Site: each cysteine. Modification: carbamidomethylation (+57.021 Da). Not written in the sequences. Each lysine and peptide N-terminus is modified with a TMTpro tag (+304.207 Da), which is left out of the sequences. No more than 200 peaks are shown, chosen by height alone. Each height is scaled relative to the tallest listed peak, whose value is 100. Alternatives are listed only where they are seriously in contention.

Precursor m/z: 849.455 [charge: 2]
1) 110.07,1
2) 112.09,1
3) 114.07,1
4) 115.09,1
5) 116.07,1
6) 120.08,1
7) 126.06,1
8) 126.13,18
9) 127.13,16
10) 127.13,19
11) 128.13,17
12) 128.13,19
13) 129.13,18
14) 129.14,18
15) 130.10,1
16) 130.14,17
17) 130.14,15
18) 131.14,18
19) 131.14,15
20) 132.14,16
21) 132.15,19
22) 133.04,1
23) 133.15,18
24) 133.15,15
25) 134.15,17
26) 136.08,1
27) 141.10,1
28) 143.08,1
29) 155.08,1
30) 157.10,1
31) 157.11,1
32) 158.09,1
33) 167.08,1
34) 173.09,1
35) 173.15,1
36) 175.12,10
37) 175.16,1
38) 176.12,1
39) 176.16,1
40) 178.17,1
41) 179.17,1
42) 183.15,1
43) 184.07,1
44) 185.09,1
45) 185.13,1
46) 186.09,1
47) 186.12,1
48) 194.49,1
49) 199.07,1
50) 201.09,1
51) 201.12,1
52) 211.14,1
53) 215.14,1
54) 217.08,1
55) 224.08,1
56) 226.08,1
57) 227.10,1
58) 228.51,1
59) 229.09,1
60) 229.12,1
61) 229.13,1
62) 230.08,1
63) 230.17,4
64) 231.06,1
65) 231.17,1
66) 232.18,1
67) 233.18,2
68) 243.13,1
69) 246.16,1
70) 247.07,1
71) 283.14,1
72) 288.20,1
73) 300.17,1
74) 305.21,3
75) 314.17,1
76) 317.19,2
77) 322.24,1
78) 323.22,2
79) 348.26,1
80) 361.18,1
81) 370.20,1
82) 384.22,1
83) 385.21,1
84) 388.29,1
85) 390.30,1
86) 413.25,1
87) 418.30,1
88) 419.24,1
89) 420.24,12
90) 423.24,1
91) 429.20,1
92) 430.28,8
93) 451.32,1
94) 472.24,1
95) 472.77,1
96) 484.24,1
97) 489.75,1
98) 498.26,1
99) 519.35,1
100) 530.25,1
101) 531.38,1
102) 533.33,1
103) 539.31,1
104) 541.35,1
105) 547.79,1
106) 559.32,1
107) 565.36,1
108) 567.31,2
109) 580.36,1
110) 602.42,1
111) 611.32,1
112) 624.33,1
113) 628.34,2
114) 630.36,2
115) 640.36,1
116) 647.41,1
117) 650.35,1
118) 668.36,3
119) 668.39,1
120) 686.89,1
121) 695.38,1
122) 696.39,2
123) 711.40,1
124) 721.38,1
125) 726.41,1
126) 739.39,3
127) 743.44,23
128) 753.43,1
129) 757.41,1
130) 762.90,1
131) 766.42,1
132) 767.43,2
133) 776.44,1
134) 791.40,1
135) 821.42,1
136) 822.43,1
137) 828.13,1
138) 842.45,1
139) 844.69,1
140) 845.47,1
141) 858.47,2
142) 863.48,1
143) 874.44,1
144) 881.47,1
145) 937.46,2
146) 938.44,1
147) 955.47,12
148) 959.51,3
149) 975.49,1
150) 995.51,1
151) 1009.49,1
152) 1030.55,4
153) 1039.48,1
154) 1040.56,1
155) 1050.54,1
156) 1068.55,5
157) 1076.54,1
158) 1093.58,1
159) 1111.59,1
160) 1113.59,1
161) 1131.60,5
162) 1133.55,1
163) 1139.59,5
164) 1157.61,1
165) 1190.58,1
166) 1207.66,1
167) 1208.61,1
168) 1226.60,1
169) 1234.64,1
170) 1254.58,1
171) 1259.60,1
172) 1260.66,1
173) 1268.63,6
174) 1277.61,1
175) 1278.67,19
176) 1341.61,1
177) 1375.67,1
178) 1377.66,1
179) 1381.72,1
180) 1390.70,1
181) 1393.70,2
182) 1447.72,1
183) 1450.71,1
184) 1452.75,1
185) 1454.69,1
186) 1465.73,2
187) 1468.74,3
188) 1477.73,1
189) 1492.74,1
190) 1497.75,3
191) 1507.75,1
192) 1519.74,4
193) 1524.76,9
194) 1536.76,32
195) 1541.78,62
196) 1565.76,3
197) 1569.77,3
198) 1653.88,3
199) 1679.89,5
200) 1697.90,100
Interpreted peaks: 175.12 is y1 +R | 246.16 is y2 +A | 317.19 is y3 +A | 430.28 is y4 +I | 559.32 is y5 +E | 630.36 is y6 +A | 743.44 is y7 +L | 858.47 is y8 +D | 959.51 is y9 +T | 1030.55 is y10 +A | 1131.60 is y11 +T | 1278.67 is y12 +F | 420.24 is b1 +D | 567.31 is b2 +F | 668.36 is b3 +T | 739.39 is b4 +A | 955.47 is b6 +TD | 1068.55 is b7 +L | 1139.59 is b8 +A | 1268.63 is b9 +E | 1381.72 is b10 +I | 1452.75 is b11 +A | 157.11 is y1-H2O | 158.09 is y1-NH3 | 229.13 is y2-NH3 | 300.17 is y3-NH3 | 413.25 is y4-NH3 | 726.41 is y7-NH3 | 1113.59 is y11-H2O | 1260.66 is y12-H2O | 650.35 is b3-H2O | 721.38 is b4-H2O | 822.43 is b5-H2O | 937.46 is b6-H2O | 1050.54 is b7-H2O | 539.31 is a2 | 640.36 is a3 | 711.40 is a4 | 1040.56 is a7 | 1111.59 is a8 | 1697.90 is precursor | 314.17 is int(LAE) | 385.21 is int(AEIA) | 429.20 is int(DLAE) | 112.09 is R-NH3 immonium | 120.08 is F immonium | 305.21 is intact tag | 126.13 is reporter | 127.13 is reporter | 127.13 is reporter | 128.13 is reporter | 128.13 is reporter | 129.13 is reporter | 129.14 is reporter | 130.14 is reporter | 130.14 is reporter | 131.14 is reporter | 131.14 is reporter | 132.14 is reporter | 132.15 is reporter | 133.15 is reporter | 133.15 is reporter | 134.15 is reporter | 176.12 is y1 isotope
Hits:
  DFTATDLAEIAAR | 99%
Modified residues: only the fixed ones | Chemical formula: C68[13C]7H121N17[15N]2O25 | Bond coverage: 12 of 12 | Protein: 3-ketoacyl-CoA thiolase, mitochondrial (ACAA2, A0A9F2QY39) | Stretches of unproven order: none

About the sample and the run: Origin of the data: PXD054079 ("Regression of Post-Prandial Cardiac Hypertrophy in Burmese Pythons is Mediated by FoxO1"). The sample was taken from Python bivittatus. Sample details: material: heart ventricle tissue; mixed: pooled feeding timepoints (TMT multiplex). Digested with trypsin. MS/MS acquired on Q Exactive HF-X. Charge deconvolution was applied to those fragments whose charge was readable.